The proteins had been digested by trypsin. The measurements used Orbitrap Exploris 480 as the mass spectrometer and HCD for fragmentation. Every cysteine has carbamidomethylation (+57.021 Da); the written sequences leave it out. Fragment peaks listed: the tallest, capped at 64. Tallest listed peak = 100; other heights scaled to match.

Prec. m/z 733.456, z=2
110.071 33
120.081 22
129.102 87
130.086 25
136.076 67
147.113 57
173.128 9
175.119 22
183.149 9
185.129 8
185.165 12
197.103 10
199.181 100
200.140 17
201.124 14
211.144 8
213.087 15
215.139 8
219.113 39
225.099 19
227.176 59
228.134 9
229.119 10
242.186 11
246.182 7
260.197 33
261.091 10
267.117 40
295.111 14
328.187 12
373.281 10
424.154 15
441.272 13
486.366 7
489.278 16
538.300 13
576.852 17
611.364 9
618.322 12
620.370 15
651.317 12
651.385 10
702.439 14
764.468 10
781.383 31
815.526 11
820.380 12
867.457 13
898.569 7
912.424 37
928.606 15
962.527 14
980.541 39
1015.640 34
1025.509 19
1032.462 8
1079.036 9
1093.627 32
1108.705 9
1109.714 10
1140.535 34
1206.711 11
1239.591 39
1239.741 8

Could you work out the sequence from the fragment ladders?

Precursor (2+) at m/z 733.456: neutral mass 1464.897 Da.

y series, reading in from the C-terminus, initial value water plus a proton (19.018):
y1 147.113: +128.095 = K
y2 260.197: +113.084 = L/I
y3 373.281: +113.084 = L/I
y4 486.366: +113.085 = L/I
y6 702.439: +216.073 = a gap consistent with D + T, or E + S
y7 815.526: +113.087 = L/I
y8 928.606: +113.080 = L/I
y9 1015.640: +87.034 = S
y11 1239.741: +224.101 = a gap consistent with H + S
Whole peptide (MH+) minus the last y ion: 226.16 = perhaps L/I + L/I

The b series goes from the N-terminus, and its starting value is a proton (1.007):
b2 227.176: +226.169 = perhaps L/I + L/I
b? 538.300: +311.124 = a stretch that the mass alone does not identify
b? 651.385: +113.085 = L/I
b? 764.468: +113.083 = L/I
b? 980.541: +216.073 = a gap consistent with D + T, or E + S
b? 1093.627: +113.086 = L/I
b? 1206.711: +113.084 = L/I
Last b ion to MH+ minus water: 241.18 = a gap consistent with K + L/I

What the steps support is <gap 226.169><gap 224.101>SLL<gap 216.073>LLLK; they leave the rest open. I and L are not distinguished.

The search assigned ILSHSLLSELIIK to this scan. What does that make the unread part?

- IL: calculated 226.168, observed 226.169
- SH: calculated 224.091, observed 224.101
- SE: calculated 216.075, observed 216.073
The peptide's calculated mass is 1464.892 Da.

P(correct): 0.99
Assigned peaks:
- 199.181: a2
- 129.102: y1-18
- 227.176: b2
- 147.113: y1
- 980.541: b9
- 1015.640: y9
- 260.197: y2
- 110.071: immonium H
- 1093.627: b10
- 130.086: y1-17
- 225.099: SH internal
- 576.852: y10(2+)
- 620.370: y11(2+)
- 928.606: y8
- 702.439: y6
- 201.124: LS internal
- 962.527: b9-18
- 538.300: b5
- 242.186: y2-18
- 1206.711: b11
- 815.526: y7
- 764.468: b7
- 651.385: b6
- 373.281: y3
- 197.103: SH-28 internal
- 173.128: LS-28 internal
- 611.364: y11-18(2+)
- 1239.741: y11
- 486.366: y4
Probably mixed in: LIVDLMYEGGISR (2+), giving y1 175.119, b4 441.272, y5 489.278, y6 618.322, y7 781.383, y8 912.424, y9 1025.509, y10 1140.535